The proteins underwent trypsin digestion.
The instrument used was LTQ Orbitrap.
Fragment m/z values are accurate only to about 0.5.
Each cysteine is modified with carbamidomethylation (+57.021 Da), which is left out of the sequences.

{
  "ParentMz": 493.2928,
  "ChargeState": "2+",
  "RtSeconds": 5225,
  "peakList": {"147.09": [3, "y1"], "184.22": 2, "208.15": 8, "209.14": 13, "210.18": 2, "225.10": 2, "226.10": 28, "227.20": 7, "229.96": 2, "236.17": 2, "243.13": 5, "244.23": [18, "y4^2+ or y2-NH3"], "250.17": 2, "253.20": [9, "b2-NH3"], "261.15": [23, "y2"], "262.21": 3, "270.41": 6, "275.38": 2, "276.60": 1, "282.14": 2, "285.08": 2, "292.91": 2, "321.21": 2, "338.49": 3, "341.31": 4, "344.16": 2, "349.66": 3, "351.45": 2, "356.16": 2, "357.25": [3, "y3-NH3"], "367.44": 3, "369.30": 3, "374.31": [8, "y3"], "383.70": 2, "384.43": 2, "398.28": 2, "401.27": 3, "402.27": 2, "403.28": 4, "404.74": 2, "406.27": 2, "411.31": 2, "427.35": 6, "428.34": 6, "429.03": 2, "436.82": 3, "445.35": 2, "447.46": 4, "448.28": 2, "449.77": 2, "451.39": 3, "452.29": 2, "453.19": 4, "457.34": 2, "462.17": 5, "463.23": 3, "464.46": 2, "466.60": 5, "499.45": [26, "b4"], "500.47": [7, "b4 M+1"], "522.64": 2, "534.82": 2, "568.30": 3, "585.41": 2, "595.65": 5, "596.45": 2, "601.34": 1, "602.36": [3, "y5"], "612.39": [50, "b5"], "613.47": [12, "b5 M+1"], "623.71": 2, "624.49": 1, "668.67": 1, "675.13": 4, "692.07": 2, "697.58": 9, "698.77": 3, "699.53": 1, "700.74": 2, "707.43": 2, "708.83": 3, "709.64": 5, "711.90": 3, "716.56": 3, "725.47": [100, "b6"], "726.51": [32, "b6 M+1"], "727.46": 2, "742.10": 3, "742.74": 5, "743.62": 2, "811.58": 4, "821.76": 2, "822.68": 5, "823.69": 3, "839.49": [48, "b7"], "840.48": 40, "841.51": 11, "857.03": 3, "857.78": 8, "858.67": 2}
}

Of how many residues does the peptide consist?
A total of 8 residues.

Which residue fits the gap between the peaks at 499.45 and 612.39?
The step is 112.94; leucine or isoleucine (L/I) has residue mass 113.08 and matches it.

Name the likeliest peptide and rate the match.
IRNDLLNK (0.90)

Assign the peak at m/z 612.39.
Peak at m/z 612.39, assigned b5: the first 5 residues (IRNDL), charge 1+.

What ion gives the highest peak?
It is b6 at m/z 725.47: the first 6 residues (IRNDLL), charge 1+.